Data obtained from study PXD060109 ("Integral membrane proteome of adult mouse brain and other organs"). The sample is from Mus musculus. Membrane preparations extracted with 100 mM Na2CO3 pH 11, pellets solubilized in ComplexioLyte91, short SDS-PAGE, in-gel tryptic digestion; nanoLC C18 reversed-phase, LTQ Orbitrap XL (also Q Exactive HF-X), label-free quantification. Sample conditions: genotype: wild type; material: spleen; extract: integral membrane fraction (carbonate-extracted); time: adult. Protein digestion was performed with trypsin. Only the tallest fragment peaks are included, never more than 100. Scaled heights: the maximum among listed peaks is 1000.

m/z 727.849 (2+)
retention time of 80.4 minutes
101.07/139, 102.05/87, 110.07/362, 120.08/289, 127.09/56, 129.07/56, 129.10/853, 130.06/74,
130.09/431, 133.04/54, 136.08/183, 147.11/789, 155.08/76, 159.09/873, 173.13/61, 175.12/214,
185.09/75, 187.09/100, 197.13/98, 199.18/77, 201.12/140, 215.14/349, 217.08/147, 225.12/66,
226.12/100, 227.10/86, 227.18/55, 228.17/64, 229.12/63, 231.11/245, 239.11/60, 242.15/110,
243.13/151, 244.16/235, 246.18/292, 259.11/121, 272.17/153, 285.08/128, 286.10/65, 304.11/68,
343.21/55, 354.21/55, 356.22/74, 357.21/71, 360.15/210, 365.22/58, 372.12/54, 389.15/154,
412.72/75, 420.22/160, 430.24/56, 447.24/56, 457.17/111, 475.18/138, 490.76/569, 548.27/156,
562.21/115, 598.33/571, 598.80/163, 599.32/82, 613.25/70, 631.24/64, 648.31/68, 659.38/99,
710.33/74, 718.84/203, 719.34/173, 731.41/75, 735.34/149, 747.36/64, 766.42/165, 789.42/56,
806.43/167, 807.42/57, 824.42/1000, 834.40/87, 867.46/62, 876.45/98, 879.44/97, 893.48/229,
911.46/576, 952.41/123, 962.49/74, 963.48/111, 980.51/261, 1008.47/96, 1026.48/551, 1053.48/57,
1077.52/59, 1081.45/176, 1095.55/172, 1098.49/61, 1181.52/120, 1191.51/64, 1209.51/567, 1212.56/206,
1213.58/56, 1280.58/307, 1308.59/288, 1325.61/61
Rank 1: [Gln->pyro-Glu]-QFTDSSFREQVK
Estimated probability: 0.99
Modified residues: cyclisation to pyroglutamate on the N-terminus; Molecular formula: C64H95N17O22; Calculated monoisotopic mass: 1453.6838 Da; Matched intensity: 47%; Protein: Ceruloplasmin (Cp, Q61147); Protein positions: 781-792; Measured neutral mass: 1453.683 Da; Stretches of unproven order: Q1-F2, S6-F7
Fragment matches: 101.07 (immonium Q), 102.05 (immonium E), 120.08 (immonium F), 129.10 (y1-H2O), 130.09 (y1-NH3), 147.11 (y1), 228.17 (y2-H2O), 231.11 (a2), 246.18 (y2), 259.11 (b2), 286.10 (TDS-H2O internal), 304.11 (TDS internal), 357.21 (y3-NH3), 360.15 (b3), 447.24 (y7^2), 457.17 (b4-H2O), 475.18 (b4), 490.76 (y8^2), 548.27 (y9^2), 562.21 (b5), 598.80 (y10^2), 631.24 (b6-H2O), 659.38 (y5), 718.84 (p-H2O^2), 719.34 (p-NH3^2), 789.42 (y6-NH3), 876.45 (y7-NH3), 893.48 (y7), 952.41 (b8), 962.49 (y8-H2O), 963.48 (y8-NH3), 980.51 (y8), 1077.52 (y9-H2O), 1081.45 (b9), 1095.55 (y9), 1181.52 (a10), 1191.51 (b10-H2O), 1209.51 (b10), 1280.58 (a11), 1308.59 (b11)